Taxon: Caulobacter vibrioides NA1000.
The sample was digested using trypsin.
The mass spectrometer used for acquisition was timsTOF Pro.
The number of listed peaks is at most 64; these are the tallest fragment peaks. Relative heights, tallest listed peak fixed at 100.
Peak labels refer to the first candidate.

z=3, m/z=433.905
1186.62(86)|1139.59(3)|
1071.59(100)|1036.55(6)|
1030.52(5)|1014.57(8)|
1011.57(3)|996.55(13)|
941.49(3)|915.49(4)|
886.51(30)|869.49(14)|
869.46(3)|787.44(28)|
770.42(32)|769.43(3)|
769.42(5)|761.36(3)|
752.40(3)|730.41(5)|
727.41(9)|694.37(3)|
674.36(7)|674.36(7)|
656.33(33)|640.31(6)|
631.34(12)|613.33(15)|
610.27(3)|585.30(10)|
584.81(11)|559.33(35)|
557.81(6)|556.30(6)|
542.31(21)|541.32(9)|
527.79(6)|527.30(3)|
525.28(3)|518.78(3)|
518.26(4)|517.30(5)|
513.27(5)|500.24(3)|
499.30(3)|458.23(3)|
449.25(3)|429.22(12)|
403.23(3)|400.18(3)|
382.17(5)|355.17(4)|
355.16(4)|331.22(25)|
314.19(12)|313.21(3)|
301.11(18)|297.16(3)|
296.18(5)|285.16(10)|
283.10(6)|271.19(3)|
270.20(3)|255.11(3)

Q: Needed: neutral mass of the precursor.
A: The expression (m/z − 1.00728) × 3 evaluates to 1298.693 Da.

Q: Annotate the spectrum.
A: 331.22 = y2, 559.33 = y4, 674.36 = y5, 787.44 = y6, 886.51 = y7, 1014.57 = y8, 1071.59 = y9, 1186.62 = y10, 513.27 = b5, 313.21 = y2-H2O, 314.19 = y2-NH3, 429.22 = y3-NH3, 541.32 = y4-H2O, 542.31 = y4-NH3, 769.43 = y6-H2O, 770.42 = y6-NH3, 869.49 = y7-NH3, 996.55 = y8-H2O, 527.30 = y9-H2O++, 527.79 = y9-NH3++, 584.81 = y10-H2O++, 585.30 = y10-NH3++, 285.16 = internal-GQV, 301.11 = internal-DGQ, 400.18 = internal-DGQV, 500.24 = internal-DLDR

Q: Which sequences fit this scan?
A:
- LDGQVLDLDRR	99%